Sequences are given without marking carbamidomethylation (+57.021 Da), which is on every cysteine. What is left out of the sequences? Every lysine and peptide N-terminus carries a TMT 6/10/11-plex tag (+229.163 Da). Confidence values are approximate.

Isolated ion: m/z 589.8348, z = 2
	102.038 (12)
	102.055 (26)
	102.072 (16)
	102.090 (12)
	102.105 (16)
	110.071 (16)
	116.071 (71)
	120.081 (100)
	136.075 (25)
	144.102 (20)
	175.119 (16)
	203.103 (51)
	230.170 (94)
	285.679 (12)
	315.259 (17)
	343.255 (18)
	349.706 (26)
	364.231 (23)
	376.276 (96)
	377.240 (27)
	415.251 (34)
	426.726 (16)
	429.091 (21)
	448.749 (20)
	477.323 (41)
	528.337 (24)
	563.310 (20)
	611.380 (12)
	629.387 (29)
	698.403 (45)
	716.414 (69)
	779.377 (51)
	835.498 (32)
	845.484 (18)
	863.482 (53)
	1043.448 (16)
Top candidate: GQLTSFLSP
How sure: 0.99
PTMs: only the fixed ones
Calculated monoisotopic mass: 1177.6546 Da
Share of listed intensity explained: 48%
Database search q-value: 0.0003
Observed mass: 1177.655 Da
Fragment ions: {"y1+": 116.071, "imm F": 120.081, "y2+": 203.103, "intact tag": 230.170, "b2+": 415.251, "b3+": 528.337, "b4+": 629.387, "b5-H2O+": 698.403, "b5+": 716.414, "b6+": 863.482}

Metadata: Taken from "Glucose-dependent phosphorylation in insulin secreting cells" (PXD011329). Biological source: Rattus norvegicus. Protease: trypsin. Instrument = LTQ Orbitrap Elite.